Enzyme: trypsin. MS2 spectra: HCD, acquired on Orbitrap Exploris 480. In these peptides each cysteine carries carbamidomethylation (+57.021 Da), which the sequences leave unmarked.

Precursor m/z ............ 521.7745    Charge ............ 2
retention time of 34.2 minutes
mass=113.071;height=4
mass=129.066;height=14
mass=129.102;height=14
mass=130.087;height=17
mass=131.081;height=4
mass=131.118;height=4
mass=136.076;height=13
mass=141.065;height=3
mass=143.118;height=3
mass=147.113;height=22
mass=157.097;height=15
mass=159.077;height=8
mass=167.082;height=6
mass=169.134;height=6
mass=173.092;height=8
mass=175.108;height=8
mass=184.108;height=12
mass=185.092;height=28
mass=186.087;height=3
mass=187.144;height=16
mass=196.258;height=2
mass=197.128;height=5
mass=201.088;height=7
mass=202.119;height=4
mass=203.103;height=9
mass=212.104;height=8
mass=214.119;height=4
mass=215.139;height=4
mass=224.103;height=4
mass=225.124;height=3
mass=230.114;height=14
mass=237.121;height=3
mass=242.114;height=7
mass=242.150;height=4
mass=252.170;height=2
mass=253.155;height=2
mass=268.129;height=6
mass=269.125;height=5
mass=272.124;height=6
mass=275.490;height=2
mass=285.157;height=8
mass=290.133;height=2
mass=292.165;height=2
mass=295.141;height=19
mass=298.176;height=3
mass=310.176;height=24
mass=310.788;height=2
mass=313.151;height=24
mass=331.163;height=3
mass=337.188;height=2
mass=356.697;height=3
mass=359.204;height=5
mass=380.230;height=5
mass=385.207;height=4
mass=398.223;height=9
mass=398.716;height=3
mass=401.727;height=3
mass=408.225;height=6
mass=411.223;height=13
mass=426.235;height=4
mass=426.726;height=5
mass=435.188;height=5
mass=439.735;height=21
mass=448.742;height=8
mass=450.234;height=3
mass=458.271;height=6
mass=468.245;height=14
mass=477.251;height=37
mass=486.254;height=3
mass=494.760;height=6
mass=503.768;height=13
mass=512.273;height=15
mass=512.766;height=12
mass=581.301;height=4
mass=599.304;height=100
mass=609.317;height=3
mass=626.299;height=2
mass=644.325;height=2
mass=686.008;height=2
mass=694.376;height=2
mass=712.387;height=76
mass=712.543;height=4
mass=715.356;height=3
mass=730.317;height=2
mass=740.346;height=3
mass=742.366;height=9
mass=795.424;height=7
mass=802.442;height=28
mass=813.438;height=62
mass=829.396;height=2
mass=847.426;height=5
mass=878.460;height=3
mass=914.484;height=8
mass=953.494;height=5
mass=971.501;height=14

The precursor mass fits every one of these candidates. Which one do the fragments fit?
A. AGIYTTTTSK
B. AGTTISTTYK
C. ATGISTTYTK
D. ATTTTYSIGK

Choice B (AGTTISTTYK).

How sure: very strong
Peaks accounted for: {"129.066": "b2", "129.102": "y1-H2O", "130.087": "y1-NH3", "131.081": "internal-GT-CO", "136.076": "immonium Y", "141.065": "internal-GT-H2O", "147.113": "y1", "159.077": "internal-GT", "175.108": "internal-TT-CO", "185.092": "internal-TT-H2O", "187.144": "internal-TI-CO", "197.128": "internal-TI-H2O", "202.119": "a3", "203.103": "internal-TT", "212.104": "b3-H2O", "215.139": "internal-TI", "230.114": "b3", "272.124": "internal-STT-H2O", "290.133": "internal-STT", "292.165": "y2-H2O", "310.176": "y2", "313.151": "b4-H2O", "331.163": "b4", "356.697": "y6 2+", "411.223": "y3", "426.235": "b5-H2O", "448.742": "y8-H2O 2+", "477.251": "y9-H2O 2+", "486.254": "y9 2+", "512.273": "y4", "512.766": "precursor-H2O 2+", "581.301": "y5-H2O", "599.304": "y5", "694.376": "y6-H2O", "712.387": "y6", "715.356": "b8-H2O", "795.424": "y7-H2O", "813.438": "y7", "914.484": "y8", "953.494": "y9-H2O", "971.501": "y9"}